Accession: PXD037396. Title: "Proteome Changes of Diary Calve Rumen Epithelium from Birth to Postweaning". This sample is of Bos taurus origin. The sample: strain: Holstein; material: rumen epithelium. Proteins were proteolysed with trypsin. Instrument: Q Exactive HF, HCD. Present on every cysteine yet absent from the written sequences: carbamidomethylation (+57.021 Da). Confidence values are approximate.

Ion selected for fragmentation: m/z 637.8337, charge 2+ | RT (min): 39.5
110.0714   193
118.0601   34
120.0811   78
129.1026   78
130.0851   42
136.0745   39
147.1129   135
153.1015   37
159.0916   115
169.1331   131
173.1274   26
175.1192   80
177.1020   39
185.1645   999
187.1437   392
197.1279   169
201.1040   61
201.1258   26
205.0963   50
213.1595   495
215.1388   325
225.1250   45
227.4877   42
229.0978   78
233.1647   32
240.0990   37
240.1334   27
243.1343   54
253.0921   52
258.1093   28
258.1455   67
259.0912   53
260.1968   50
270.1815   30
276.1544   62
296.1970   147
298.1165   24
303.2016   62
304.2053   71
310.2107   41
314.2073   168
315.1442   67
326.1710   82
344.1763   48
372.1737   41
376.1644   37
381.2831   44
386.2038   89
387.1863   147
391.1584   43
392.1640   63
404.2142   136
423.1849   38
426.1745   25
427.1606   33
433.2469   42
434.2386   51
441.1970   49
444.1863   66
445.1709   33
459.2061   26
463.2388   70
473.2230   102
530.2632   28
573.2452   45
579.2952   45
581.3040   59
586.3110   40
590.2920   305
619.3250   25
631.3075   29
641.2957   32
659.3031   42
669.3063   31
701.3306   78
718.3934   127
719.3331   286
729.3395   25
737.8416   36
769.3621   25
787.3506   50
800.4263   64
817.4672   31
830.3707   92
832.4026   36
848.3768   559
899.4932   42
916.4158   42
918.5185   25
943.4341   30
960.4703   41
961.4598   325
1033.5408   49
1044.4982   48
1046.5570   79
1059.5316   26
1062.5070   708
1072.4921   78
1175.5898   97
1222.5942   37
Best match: VLTLEEWQEK
P(correct): 99%
PTMs: none
Monoisotopic mass: 1273.6554 Da
Precursor error: -2.0 ppm
Intensity explained: 69%
Bond coverage: 9 of 9
From protein: Thiopurine S-methyltransferase (TPMT, Q17QQ2)
Protein's organism: Bos taurus
Precursor neutral mass: 1273.653 Da
Assigned peaks:
129.1026  y1-18
130.0851  y1-17
147.1129  y1
159.0916  Imm-W
185.1645  a2
187.1437  int LT-28
197.1279  int LT-18
213.1595  b2
215.1388  int LT
225.1250  int LE-18
240.0990  int QE-18
243.1343  int LE
258.1093  int QE
258.1455  y2-18
259.0912  int EE
276.1544  y2
296.1970  b3-18
314.2073  b3
315.1442  int WQ
372.1737  int LEE
386.2038  y3-18
387.1863  y3-17
404.2142  y3
426.1745  int EWQ-18
427.1606  int EEW-18
444.1863  int EWQ
445.1709  int EEW
473.2230  int TLEE
579.2952  y9-18(2+)
590.2920  y4
701.3306  y5-18
719.3331  y5
830.3707  y6-18
848.3768  y6
961.4598  y7
1044.4982  y8-18
1062.5070  y8
1175.5898  y9